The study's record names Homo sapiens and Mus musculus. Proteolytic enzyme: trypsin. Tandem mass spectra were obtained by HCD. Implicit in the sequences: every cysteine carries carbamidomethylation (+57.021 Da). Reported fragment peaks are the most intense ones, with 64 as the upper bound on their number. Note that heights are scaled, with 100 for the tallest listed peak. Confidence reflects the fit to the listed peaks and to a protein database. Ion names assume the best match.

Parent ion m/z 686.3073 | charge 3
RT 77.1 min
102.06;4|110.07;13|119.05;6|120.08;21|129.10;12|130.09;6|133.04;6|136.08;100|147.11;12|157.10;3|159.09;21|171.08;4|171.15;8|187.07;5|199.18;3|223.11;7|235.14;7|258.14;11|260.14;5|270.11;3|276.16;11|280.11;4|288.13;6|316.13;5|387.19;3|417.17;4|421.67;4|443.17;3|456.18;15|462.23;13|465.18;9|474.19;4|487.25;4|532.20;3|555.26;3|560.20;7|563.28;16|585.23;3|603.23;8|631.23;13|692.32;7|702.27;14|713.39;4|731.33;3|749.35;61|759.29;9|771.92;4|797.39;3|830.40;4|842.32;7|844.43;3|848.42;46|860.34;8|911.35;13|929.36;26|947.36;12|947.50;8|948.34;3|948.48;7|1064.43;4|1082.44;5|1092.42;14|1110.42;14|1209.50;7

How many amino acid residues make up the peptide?
Number of residues: 18.

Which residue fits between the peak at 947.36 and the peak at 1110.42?
The distance between the peaks is 163.06, which fits the residue mass of tyrosine (Y), 163.06.

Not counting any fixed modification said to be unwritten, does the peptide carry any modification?
No, nothing to report.

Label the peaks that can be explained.
147.11 → y(1) +K
276.16 → y(2) +E
462.23 → y(3) +W
563.28 → y(4) +T
692.32 → y(5) +E
749.35 → y(6) +G
848.42 → y(7) +V
560.20 → b(4)
631.23 → b(5) +A
702.27 → b(6) +A
759.29 → b(7) +G
860.34 → b(8) +T
947.36 → b(9) +S
474.19 → b(9)(2+)
1110.42 → b(10) +Y
1209.50 → b(11) +V
129.10 → y(1)-18
130.09 → y(1)-17
258.14 → y(2)-18
223.11 → y(3)-17(2+)
830.40 → y(7)-18
842.32 → b(8)-18
421.67 → b(8)-18(2+)
929.36 → b(9)-18
465.18 → b(9)-18(2+)
1092.42 → b(10)-18
133.04 → a(1)
280.11 → a(2)
532.20 → a(4)
603.23 → a(5)
1082.44 → a(10)
157.10 → VG internal
187.07 → GE internal
260.14 → TW-28 internal
288.13 → TW internal
316.13 → WE internal
387.19 → VGET internal
417.17 → ETW internal
102.06 → E immonium
110.07 → H immonium
120.08 → F immonium
136.08 → Y immonium
159.09 → W immonium

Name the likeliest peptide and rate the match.
CFDHAAGTSYVVGETWEK [99%]

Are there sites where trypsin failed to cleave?
Count: 0.